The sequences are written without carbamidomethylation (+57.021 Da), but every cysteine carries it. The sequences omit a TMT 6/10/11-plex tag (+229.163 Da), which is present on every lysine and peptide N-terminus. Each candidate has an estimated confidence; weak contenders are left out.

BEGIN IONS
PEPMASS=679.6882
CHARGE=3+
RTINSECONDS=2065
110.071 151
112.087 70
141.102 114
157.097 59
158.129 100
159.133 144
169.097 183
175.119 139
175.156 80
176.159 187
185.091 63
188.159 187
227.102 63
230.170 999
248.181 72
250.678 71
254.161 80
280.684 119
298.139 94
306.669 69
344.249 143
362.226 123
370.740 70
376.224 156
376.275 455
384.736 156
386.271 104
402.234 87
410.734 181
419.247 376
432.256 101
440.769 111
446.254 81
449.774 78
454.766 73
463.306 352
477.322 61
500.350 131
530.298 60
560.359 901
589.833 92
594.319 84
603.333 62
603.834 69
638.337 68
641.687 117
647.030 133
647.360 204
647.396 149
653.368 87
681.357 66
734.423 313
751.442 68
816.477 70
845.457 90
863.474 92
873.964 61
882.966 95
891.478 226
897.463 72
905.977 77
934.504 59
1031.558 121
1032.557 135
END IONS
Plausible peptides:
#1 RRPES(+79.97)APAESSPSK 99%
Mods: phosphorylation on S5
Formula: C77[13C]8H144N23[15N]2O30P
Monoisotopic mass: 2036.0458 Da
Precursor error: -1.5 ppm
Intensity explained: 57%
Bond coverage: 10 of 13
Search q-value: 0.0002
Precursor neutral mass: 2036.043 Da
Stretches of unproven order: R2-E4, S5-A6
Labelled peaks:
112.09 → immonium R-NH3
230.17 → cleaved tag
280.68 → y3²⁺
298.14 → PAE internal
376.22 → b4-NH3²⁺
376.28 → y1
384.74 → b4²⁺
386.27 → b1
419.25 → b5-H3PO4²⁺
454.77 → b6-H3PO4²⁺
463.31 → y2
560.36 → y3
603.33 → b9-H3PO4²⁺
603.83 → b9-H3PO4²⁺+i
647.03 → precursor-H3PO4³⁺
647.36 → precursor-H3PO4³⁺+i
647.40 → y4
734.42 → y5
751.44 → b4-NH3
845.46 → y6-H2O
863.47 → y6
934.50 → y7
1031.56 → y8
1032.56 → y8+i

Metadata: Source organism: Homo sapiens. The sample: strain: KKU-100; material: biliary tract cancer cells; extract: IMAC phosphopeptide enrichment. Proteins were digested with trypsin. The measurements were made on Q Exactive.